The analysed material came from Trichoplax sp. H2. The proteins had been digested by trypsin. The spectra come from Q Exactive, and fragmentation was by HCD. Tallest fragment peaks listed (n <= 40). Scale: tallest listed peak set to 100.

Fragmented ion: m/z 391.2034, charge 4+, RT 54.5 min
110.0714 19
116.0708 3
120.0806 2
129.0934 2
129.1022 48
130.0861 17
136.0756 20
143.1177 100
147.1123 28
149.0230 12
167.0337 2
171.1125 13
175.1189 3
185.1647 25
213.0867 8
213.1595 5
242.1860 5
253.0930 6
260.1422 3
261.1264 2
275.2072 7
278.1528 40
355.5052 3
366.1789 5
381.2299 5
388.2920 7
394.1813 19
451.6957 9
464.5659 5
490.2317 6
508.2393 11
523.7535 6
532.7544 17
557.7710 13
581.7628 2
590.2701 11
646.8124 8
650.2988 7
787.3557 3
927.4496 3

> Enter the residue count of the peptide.
Number of residues: 14.

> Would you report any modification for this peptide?
No modification to report.

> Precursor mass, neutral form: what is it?
Take the m/z, subtract 1.00728, multiply what remains by 4, and you get 1560.784 Da.

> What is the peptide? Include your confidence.
1. GLVLDHGSRHPDMK, high

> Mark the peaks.
| m/z | ion |
|---|---|
| 143.1177 | a2 |
| 129.1022 | y1-H2O |
| 278.1528 | y2 |
| 147.1123 | y1 |
| 185.1647 | int. LV-CO |
| 110.0714 | imm H |
| 532.7544 | y9 2+ |
| 130.0861 | y1-NH3 |
| 171.1125 | b2 |
| 590.2701 | y10 2+ |
| 646.8124 | y11 2+ |
| 213.0867 | int. PD |
| 253.0930 | int. DH |
| 490.2317 | y4 |
| 523.7535 | y9-H2O 2+ |
| 366.1789 | int. LDH |
| 213.1595 | int. LV |
| 242.1860 | a3 |
| 464.5659 | y12 3+ |
| 260.1422 | y2-H2O |
| 355.5052 | y9 3+ |
| 927.4496 | y8 |
| 581.7628 | y10-NH3 2+ |
| 261.1264 | y2-NH3 |